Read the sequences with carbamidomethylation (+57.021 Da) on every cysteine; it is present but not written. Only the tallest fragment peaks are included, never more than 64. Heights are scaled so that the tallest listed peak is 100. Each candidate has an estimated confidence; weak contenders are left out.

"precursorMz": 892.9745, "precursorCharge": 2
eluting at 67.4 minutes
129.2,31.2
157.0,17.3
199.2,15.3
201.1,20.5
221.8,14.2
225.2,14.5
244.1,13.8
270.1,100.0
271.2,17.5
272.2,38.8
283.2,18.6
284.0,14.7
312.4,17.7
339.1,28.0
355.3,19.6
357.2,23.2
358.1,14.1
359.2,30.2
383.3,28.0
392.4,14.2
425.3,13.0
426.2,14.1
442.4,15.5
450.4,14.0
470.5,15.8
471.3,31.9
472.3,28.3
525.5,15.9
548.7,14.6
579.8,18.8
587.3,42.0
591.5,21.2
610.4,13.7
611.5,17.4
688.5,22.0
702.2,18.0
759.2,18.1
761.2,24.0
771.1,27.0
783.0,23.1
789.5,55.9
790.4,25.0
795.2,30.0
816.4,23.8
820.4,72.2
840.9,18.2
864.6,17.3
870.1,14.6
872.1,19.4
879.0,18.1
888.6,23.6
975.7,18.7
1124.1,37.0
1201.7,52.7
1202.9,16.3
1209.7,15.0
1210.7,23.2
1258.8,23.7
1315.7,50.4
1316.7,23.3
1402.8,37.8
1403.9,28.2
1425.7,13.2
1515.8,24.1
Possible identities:
- GVILSGGPESVTTDLSPR 99%
PTMs: none | Molecular formula: C76H129N21O28 | Calculated mass: 1783.9316 Da | Matched intensity: 47% | Backbone bonds with an ion: 14 of 17 | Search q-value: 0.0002 | Precursor neutral mass: 1783.934 Da | Stretches of unproven order: V2-I3, P8-E9, P17-R18
Annotation:
| m/z | ion |
|---|---|
| 270.1 | b3 |
| 789.5 | y7 |
| 1201.7 | y11 |
| 1315.7 | y13 |
| 587.3 | y5 |
| 272.2 | y2 |
| 1402.8 | y14 |
| 129.2 | a2 |
| 359.2 | y3 |
| 472.3 | y4 |
| 1403.9 | y14 iso1 |
| 383.3 | b4 |
| 790.4 | y7 iso1 |
| 1515.8 | y15 |
| 1258.8 | y12 |
| 888.6 | y8 |
| 1316.7 | y13 iso1 |
| 688.5 | y6 |
| 355.3 | a4 |
| 975.7 | y9 |
| 864.6 | y17++ |
| 442.4 | a5 |

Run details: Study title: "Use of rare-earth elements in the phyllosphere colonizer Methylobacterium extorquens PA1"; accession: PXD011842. Material from Methylorubrum extorquens PA1 was analysed. Sample details: strain: PA1; material: bacterial cells. Proteolytic enzyme: trypsin. Instrument: Orbitrap Fusion, HCD. Fragment tolerance: 0.5 m/z.